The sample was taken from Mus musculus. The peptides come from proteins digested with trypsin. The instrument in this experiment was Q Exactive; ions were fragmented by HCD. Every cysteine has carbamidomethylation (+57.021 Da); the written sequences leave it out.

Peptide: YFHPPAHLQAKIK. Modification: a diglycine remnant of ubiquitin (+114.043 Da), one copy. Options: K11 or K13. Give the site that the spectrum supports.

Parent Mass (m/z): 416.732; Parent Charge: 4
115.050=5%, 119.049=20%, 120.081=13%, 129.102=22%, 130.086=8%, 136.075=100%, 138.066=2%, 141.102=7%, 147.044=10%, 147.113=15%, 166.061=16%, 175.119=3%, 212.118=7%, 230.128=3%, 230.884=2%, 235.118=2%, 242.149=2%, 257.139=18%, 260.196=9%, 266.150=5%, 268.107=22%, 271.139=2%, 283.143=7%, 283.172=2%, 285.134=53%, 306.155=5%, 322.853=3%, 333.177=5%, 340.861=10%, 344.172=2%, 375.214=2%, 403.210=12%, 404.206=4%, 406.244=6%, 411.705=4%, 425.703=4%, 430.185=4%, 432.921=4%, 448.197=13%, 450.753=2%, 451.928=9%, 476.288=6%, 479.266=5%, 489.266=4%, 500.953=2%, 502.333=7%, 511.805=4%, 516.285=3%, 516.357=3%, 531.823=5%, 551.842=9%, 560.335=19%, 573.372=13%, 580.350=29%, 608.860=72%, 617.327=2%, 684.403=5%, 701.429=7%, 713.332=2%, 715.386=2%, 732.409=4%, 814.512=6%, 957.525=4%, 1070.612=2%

The modification lies on K11, hence YFHPPAHLQAK(gg)IK. K11 fits y(1) at 147.113 and y(2) at 260.196; the alternative, K13, fails to.

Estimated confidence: confident
Labelled peaks: [(136.075, "imm Y"), (608.860, "y(10)(2+)"), (285.134, "internal-FH"), (129.102, "y(1)-H2O"), (560.335, "y(9)(2+)"), (257.139, "internal-FH-CO"), (147.113, "y(1)"), (573.372, "y(4)"), (120.081, "imm F"), (448.197, "b(3)"), (403.210, "internal-HPPA"), (451.928, "y(11)(3+)"), (260.196, "y(2)"), (130.086, "y(1)-NH3"), (283.143, "a(2)"), (502.333, "y(3)"), (701.429, "y(5)"), (814.512, "y(6)"), (476.288, "y(7)(2+)"), (406.244, "y(10)(3+)"), (684.403, "y(5)-NH3"), (306.155, "internal-PAH"), (266.150, "internal-PPA"), (430.185, "b(3)-H2O"), (425.703, "b(7)(2+)"), (511.805, "y(8)(2+)"), (713.332, "b(6)"), (242.149, "internal-LQ"), (500.953, "y(12)(3+)"), (235.118, "internal-HP")]